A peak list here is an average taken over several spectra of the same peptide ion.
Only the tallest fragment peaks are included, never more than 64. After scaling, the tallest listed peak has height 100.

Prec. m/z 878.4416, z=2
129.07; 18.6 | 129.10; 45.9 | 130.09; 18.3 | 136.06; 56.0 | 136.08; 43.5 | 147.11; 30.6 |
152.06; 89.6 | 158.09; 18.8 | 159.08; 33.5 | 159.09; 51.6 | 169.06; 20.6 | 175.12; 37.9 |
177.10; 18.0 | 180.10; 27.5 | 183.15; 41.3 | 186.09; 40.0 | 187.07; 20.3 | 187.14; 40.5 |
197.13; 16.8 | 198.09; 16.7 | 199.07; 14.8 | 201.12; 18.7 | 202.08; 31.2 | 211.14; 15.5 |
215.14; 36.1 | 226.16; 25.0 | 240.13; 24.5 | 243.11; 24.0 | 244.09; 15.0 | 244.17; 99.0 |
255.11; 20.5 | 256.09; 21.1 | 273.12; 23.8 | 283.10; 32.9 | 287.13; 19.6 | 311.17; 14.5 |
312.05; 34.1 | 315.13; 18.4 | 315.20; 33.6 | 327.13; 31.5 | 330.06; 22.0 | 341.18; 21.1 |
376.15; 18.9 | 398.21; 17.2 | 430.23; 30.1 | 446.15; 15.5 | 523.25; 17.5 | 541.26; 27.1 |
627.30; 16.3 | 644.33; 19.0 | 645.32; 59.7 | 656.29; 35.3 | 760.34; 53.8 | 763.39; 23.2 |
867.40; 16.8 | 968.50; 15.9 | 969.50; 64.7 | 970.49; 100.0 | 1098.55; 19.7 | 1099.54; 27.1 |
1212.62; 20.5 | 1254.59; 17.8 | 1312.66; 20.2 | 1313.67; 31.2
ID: ANTGVTLEPIN(deam)SQN(deam)APK, 99%
Molecular formula: C74H122N20O29; Calculated mass: 1754.8687 Da; Protein match: Glutamate/gamma-aminobutyrate antiporter (gadC, P63235)
Explained peaks: 970.49: y9; 244.17: y2; 645.32: y6; 760.34: y7; 129.10: y1-18; 186.09: b2; 656.29: internal-PIN(deam)SQN(deam); 315.20: y3; 327.13: b4-17; 1313.67: y12; 147.11: y1; 430.23: y4; 541.26: y5-17; 1099.54: y10; 226.16: y2-18; 273.12: internal-NTG; 169.06: b2-17; 1212.62: y11; 255.11: internal-NTG-18; 287.13: b3; 158.09: a2; 315.13: internal-QN(deam)A; 130.09: y1-17; 627.30: y6-18; 446.15: internal-N(deam)SQN(deam)

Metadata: Sample organism: Escherichia coli. The method of fragmentation was HCD.